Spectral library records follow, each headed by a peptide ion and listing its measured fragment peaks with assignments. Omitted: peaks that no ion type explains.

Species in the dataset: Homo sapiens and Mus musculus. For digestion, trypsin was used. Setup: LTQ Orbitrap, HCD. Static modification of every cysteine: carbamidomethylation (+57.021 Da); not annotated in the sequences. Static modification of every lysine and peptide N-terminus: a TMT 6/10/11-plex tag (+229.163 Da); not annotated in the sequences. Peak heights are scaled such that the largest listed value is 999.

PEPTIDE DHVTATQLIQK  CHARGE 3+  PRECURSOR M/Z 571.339
110.071 70 H immonium
145.097 52 int. TA-CO
155.081 31 int. TA-H2O
173.092 57 int. TA
201.123 21 int. VT
212.102 26 int. TQ-H2O
214.154 34 int. QL-CO
230.113 99 int. TQ
230.170 408 intact tag
237.134 18 int. HV
241.631 114 b2²⁺
242.149 33 int. QL
244.157 39 y2-NH3²⁺
283.139 29 int. ATQ-H2O
291.165 171 b3²⁺
301.150 26 int. ATQ
332.684 543 b4-H2O²⁺
341.689 450 b4²⁺
345.197 277 b1
359.248 18 y1-NH3
368.202 221 b5-H2O²⁺
376.275 611 y1
377.207 243 b5²⁺
414.233 21 int. ATQL
418.726 518 b6-H2O²⁺
427.731 90 b6²⁺
454.260 154 a2
464.244 28 b2-H2O
482.255 999 b2
486.323 87 y2-H2O
487.307 283 y2-NH3
491.760 73 b7²⁺
504.333 846 y2
553.328 126 a3
581.323 438 b3
617.417 474 y3
654.375 18 a4
664.360 117 b4-H2O
682.370 184 b4
725.412 35 a5
730.501 190 y4
735.397 61 b5-H2O
753.407 154 b5
826.460 22 a6
836.443 238 b6-H2O
841.532 57 y5-NH3
854.454 95 b6
858.556 26 y5
954.518 28 a7
964.502 43 b7-H2O
982.512 87 b7
Match probability: 0.99

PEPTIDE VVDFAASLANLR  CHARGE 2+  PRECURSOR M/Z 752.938
120.081 280 F immonium
158.092 67 y1-NH3
175.119 316 y1
230.170 999 intact tag
271.176 70 y2-NH3
288.202 59 y2
301.243 254 a1
329.238 259 b1
385.219 58 y3-NH3
428.307 86 b2
543.334 339 b3
586.366 49 y5
690.402 167 b4
744.436 43 y7
761.438 236 b5
815.469 85 y8
832.475 135 b6
901.495 187 b7-H2O
919.507 191 b7
962.538 550 y9
1014.578 53 b8-H2O
1077.565 172 y10
1176.633 306 y11
Match probability: 0.99

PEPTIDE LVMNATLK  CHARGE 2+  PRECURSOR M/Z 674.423
230.170 999 intact tag
246.090 22 int. MN
269.124 20 int. NAT-H2O
287.134 12 int. NAT
315.259 304 a1
317.128 15 int. MNA
322.217 117 y4-H2O²⁺
343.254 571 b1
345.158 22 int. VMN
376.275 438 y1
414.327 92 a2
416.196 15 int. VMNA
442.322 375 b2
489.359 163 y2
545.367 27 a3
573.362 178 b3
590.406 161 y3
643.435 13 y4-H2O
659.410 43 a4
661.443 132 y4
665.418 15 precursor-H2O²⁺
665.911 54 precursor-NH3²⁺
687.405 240 b4
730.447 54 a5
758.443 161 b5
775.486 152 y5
831.494 36 a6
841.478 44 b6-H2O
859.489 164 b6
888.513 15 y6-H2O
889.504 14 y6-NH3
906.527 223 y6
944.577 22 a7
954.562 30 b7-H2O
972.573 58 b7
1005.595 167 y7
Match probability: 0.99

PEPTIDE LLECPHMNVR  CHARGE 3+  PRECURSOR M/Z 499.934
110.071 469 H immonium
133.043 390 C(cam) immonium
158.092 97 y1-NH3
175.118 435 y1
230.170 763 intact tag
257.160 69 y2-NH3
274.187 79 y2
315.259 144 a1
328.668 261 y5²⁺
343.254 466 b1
371.203 72 y3-NH3
377.194 107 y6²⁺
388.229 212 y3
428.343 86 a2
456.338 593 b2
480.201 46 int. PHMN
482.216 49 int. HMNV
490.264 105 b6²⁺
502.243 77 y4-NH3
519.269 793 y4
557.385 183 a3
579.270 48 int. PHMNV
585.380 999 b3
612.806 47 b8²⁺
639.301 61 y5-NH3
656.328 497 y5
717.416 309 a4
736.353 52 y6-NH3
745.410 436 b4
753.380 510 y6
913.409 107 y7
1042.453 84 y8
1155.536 67 y9
Match probability: 0.99

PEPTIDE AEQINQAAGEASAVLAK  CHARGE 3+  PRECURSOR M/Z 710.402
141.066 20 int. AS-H2O
143.082 20 int. AA
159.076 70 int. AS
172.108 17 int. QA-CO
183.076 35 int. EA-H2O
187.071 165 int. GE
200.103 73 int. QA
201.087 46 int. EA
212.103 67 int. ASA-H2O
228.134 53 int. IN
230.114 32 int. ASA
230.170 264 intact tag
240.098 20 int. EQ-H2O
243.109 168 int. NQ
258.108 169 int. EQ
258.145 34 int. SAV
271.140 20 int. QAA
301.207 51 b1
314.146 45 int. NQA
329.146 43 int. AAGE
329.182 16 int. ASAV
356.193 23 int. QIN
376.276 644 y1
430.250 170 b2
447.313 999 y2
530.314 69 a3
540.298 34 b3-H2O
558.309 832 b3
560.397 757 y3
643.398 86 a4
653.381 24 b4-H2O
654.368 19 b4-NH3
659.466 406 y4
671.393 639 b4
730.503 150 y5
757.440 30 a5
785.436 431 b5
817.534 178 y6
885.499 69 a6
888.571 81 y7
896.471 23 b6-NH3
913.493 319 b6
956.535 30 a7
967.506 39 b7-NH3
984.531 317 b7
1038.544 30 b8-NH3
1055.568 176 b8
1074.635 46 y9
1112.589 74 b9
1145.671 23 y10
1146.675 26 y10 M+1
1241.631 39 b10
1242.633 41 b10 M+1
Match probability: 0.99